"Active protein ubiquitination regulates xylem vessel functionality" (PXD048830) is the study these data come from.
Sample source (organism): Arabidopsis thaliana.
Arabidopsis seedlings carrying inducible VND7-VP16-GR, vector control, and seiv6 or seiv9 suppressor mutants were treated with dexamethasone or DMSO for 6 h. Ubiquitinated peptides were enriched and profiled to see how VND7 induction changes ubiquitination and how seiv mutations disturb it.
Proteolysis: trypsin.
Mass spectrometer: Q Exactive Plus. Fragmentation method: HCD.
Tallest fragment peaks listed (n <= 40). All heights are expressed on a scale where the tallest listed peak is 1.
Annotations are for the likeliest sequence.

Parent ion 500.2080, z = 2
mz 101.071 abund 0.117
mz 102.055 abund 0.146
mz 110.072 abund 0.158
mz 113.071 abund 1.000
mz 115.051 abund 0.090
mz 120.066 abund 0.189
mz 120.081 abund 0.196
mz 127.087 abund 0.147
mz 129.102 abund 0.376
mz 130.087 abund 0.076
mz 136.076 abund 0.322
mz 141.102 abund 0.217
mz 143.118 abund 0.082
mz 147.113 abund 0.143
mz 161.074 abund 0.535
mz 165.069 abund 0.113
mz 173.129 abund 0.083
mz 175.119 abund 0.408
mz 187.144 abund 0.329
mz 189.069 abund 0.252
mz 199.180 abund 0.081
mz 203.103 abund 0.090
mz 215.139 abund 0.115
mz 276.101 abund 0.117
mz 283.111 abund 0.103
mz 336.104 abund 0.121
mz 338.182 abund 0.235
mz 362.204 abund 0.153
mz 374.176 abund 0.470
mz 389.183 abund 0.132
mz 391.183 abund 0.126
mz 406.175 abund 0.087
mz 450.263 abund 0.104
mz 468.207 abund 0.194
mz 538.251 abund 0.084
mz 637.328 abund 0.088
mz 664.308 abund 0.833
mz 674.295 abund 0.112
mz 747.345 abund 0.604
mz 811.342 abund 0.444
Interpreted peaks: y1 at 175.119; y2 at 338.182; y4 at 664.308; y5 at 811.342; y5^2 at 406.175; b2 at 189.069; b3 at 336.104; y5-64 at 747.345; y5-64^2 at 374.176; a2 at 161.074; prec-64^2 at 468.207; immonium Y at 136.076
Best candidate: GMM(ox)YYYR
Estimated confidence: 95%
Elemental formula: C45H62N10O12S2 | Theoretical neutral mass: 998.3990 Da | Cleavages seen: 4 of 6 | Neutral mass: 998.401 Da